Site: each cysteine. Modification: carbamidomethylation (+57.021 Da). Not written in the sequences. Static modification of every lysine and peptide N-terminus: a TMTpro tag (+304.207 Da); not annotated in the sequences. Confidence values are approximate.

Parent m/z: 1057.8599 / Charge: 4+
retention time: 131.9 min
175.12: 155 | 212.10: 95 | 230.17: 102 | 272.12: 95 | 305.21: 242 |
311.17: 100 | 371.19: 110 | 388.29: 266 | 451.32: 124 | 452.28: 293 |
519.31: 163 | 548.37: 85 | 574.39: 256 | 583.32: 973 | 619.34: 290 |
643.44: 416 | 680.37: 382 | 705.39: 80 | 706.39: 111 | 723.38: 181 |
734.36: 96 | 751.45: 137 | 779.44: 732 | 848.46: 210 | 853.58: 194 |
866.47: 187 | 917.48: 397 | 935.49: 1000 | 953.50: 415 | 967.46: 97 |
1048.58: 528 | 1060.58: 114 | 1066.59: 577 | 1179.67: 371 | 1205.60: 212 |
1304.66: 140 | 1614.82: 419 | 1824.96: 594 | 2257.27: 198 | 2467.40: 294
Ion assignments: y1 at 175.12, int. PN at 212.10, int. GVD at 272.12, tag ion at 305.21, int. PNV at 311.17, int. LQE at 371.19, b1 at 452.28, b2 at 583.32, y5 at 619.34, int. PIK at 643.44, b3 at 680.37, y6 at 734.36, a4 at 751.45, b4 at 779.44, b5-18 at 848.46, int. PIKPL at 853.58, b5 at 866.47, b6-18 at 935.49, b6 at 953.50, b7-18 at 1048.58, b7 at 1066.59, b8 at 1179.67, y10 at 1205.60, y11 at 1304.66, y14 at 1614.82, y16 at 1824.96, y17 at 2257.27, y19 at 2467.40
Best candidate: FMPVSSLIVGVDLVPIKPLPNVVTLQEDITTER (99%)
Precursor mass error: +0.4 ppm | Intensity explained: 83% | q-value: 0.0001 | Protein match: pre-rRNA 2'-O-ribose RNA methyltransferase FTSJ3 (Ftsj3, Q9DBE9) | Location: 65-97 | Taxon: Mus musculus | Residues the ladder does not order: V9-V14, P15-I16, P18-L19, P20-V22, T24-E27, I29-E32

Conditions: Sample source (organism): Mus musculus. Conditions of this sample: material: chondrocytes; extract: total protein (unenriched); fraction: 12. The proteins underwent trypsin digestion. Measured on Orbitrap Fusion Lumos.